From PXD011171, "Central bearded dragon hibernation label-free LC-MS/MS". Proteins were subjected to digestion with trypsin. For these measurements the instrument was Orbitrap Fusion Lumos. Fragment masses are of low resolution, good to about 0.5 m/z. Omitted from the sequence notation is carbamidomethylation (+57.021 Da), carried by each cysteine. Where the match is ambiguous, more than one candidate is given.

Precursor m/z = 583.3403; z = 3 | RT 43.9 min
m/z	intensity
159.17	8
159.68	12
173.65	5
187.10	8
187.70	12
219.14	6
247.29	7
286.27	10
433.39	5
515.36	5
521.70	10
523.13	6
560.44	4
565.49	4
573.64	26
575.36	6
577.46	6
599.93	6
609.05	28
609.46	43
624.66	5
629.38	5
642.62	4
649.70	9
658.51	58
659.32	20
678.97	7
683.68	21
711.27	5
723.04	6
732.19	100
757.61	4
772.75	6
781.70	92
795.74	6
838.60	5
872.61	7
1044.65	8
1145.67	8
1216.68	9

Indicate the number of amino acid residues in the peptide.
Residue count: 17.

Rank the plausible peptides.
#1 SVVFVATGDSKAAVIKR (very strong, 99%)

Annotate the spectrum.
| m/z | ion |
|---|---|
| 159.17 | a2 |
| 187.10 | b2 |
| 286.27 | b3 |
| 433.39 | b4 |
| 515.36 | y4 |
| 521.70 | y15+++ |
| 523.13 | y10++ |
| 573.64 | y11++ |
| 575.36 | a6 |
| 577.46 | prec-H2O+++ |
| 599.93 | y12-H2O++ |
| 609.05 | y12++ |
| 658.51 | y13++ |
| 723.04 | y14-H2O++ |
| 732.19 | y14++ |
| 781.70 | y15++ |
| 872.61 | y8 |
| 1044.65 | y10 |
| 1145.67 | y11 |
| 1216.68 | y12 |

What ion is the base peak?
m/z 732.19 corresponds to y14++, i.e. the last 14 residues (FVATGDSKAAVIKR), charge 2+.

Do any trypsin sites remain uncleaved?
2 altogether: after K11 and K16.

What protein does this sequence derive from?
6-phosphogluconolactonase (PGLS, A0A6J0SFD7), residues 204 to 220.

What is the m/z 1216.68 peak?
The peak at m/z 1216.68 is assigned to y12, which represents the last 12 residues (ATGDSKAAVIKR), charge 1+.